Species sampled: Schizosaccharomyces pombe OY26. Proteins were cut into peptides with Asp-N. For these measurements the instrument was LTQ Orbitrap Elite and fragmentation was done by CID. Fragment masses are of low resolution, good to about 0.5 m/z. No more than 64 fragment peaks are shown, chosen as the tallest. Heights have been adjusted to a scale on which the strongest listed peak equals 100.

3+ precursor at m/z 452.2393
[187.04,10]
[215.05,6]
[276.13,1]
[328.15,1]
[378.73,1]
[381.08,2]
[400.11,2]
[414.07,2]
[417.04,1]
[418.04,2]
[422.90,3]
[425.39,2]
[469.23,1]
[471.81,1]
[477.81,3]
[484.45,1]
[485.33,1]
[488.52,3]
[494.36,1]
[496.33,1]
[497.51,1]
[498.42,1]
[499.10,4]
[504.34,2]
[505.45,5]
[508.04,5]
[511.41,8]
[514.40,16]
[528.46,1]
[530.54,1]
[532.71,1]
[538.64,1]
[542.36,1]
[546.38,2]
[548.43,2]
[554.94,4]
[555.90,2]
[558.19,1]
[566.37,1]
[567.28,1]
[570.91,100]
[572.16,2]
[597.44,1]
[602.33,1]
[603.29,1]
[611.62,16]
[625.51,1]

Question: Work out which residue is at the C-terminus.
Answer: R (arginine).

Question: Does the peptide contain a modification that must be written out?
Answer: Yes; oxidation on M10.

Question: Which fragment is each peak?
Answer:
- 187.04: a2
- 215.05: b2
- 514.40: y8++
- 570.91: y9++
- 611.62: y10-H2O++

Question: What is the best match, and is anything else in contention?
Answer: DVLEVTTKFM[Oxidation]R
Reliability: high, 95%
Close rivals: none close

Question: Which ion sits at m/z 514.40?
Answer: You are looking at y8++ at m/z 514.40, which corresponds to the last 8 residues (EVTTKFMR), charge 2+.